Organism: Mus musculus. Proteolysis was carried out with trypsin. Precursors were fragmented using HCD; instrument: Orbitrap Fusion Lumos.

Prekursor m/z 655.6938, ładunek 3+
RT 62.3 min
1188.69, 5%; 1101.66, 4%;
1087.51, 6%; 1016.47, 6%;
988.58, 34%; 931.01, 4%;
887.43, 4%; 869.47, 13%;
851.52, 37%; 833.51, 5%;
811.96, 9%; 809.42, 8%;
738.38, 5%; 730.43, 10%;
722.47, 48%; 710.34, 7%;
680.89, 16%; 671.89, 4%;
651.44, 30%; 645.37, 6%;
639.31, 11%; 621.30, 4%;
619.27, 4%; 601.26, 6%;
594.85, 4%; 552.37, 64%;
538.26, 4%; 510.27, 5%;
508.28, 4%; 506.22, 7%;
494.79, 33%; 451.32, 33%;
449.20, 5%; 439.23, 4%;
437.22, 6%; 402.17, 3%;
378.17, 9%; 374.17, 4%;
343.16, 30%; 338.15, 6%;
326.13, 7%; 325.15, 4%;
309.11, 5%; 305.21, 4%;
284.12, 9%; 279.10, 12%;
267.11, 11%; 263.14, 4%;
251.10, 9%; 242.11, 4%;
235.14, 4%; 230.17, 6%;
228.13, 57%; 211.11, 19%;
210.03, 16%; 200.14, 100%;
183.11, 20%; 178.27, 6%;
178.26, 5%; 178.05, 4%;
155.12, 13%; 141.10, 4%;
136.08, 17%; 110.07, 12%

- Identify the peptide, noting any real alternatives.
  #1 NLDYVATSIHEAVTK(tmtpro) [firm]

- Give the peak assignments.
  451.32: y1
552.37: y2
651.44: y3
722.47: y4
851.52: y5
988.58: y6
494.79: y6²⁺
1101.66: y7
1188.69: y8
594.85: y8²⁺
645.37: y9²⁺
680.89: y10²⁺
730.43: y11²⁺
811.96: y12²⁺
869.47: y13²⁺
228.13: b2
343.16: b3
506.22: b4
833.51: y5-H2O
671.89: y10-H2O²⁺
211.11: b2-NH3
325.15: b3-H2O
326.13: b3-NH3
200.14: a2
235.14: internal YV-CO
251.10: internal DY-CO
263.14: internal YV
267.11: internal HE
279.10: internal DY
338.15: internal HEA
378.17: internal DYV
437.22: internal HEAV
439.23: internal TSIH
449.20: internal DYVA
110.07: Imm-H
136.08: Imm-Y
305.21: whole tag

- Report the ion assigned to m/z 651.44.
  The ion y3 gives the peak at m/z 651.44; it corresponds to the last 3 residues (VTK), charge 1+.

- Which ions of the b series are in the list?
  b2, b3 and b4.

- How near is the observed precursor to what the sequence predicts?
  Theoretical m/z = 655.6919, thus error = +2.9 ppm.